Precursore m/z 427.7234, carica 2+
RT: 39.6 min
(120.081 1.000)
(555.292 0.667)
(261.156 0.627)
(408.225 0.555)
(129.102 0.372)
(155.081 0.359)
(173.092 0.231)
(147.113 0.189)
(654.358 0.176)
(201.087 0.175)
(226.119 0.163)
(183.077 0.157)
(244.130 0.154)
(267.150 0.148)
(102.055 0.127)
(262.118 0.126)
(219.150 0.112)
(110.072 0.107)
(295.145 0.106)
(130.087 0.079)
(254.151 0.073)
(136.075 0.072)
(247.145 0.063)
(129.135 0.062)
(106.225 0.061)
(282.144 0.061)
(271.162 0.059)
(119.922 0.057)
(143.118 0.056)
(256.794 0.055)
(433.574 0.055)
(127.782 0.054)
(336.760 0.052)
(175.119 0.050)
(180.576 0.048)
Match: EAVFFNK, 99%
Calculated mass: 853.4334 Da; Precursor mass error: -1.4 ppm; Share of listed intensity explained: 79%; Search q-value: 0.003; Residues the ladder does not order: E1-A2
Fragment ions: 102.055: a1; 120.081: F immonium; 129.102: y1-H2O; 130.087: y1-NH3; 147.113: y1; 173.092: a2; 183.077: b2-H2O; 201.087: b2; 219.150: int VF-CO; 244.130: y2-NH3; 247.145: int VF; 261.156: y2; 262.118: int FN; 267.150: int FF-CO; 282.144: b3-H2O; 295.145: int FF; 408.225: y3; 555.292: y4; 654.358: y5

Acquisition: Enzyme used for proteolysis: trypsin. Precursors were fragmented using HCD; instrument: Q Exactive.